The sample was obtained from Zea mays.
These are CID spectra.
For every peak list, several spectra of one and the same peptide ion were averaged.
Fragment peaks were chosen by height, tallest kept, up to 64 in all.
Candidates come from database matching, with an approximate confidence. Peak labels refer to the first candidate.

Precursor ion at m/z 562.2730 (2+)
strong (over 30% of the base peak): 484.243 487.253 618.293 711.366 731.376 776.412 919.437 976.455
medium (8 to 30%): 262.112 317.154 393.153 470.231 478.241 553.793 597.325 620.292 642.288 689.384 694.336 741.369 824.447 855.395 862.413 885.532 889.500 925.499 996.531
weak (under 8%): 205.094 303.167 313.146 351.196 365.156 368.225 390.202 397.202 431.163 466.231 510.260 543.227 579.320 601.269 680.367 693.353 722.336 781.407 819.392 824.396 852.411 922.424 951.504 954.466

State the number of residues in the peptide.
It has 10 residues.

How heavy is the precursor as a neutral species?
(m/z − 1.00728) × 2 = 1122.531 Da.

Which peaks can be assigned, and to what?
- 390.202: y3 +SQR
- 487.253: y4 +P
- 618.293: y5 +M
- 731.376: y6 +I
- 862.413: y7 +M
- 919.437: y8 +G
- 976.455: y9 +G
- 205.094: b2 +FG
- 262.112: b3 +G
- 393.153: b4 +M
- 470.231: y4-NH3
- 601.269: y5-NH3
- 365.156: a4
- 313.146: PSQ internal

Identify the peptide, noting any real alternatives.
FGGMIMPSQR
ID confidence: firm

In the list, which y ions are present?
y3, y4, y5, y6, y7, y8 and y9.

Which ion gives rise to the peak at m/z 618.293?
At m/z 618.293: y5, corresponding to the last 5 residues (MPSQR), charge 1+.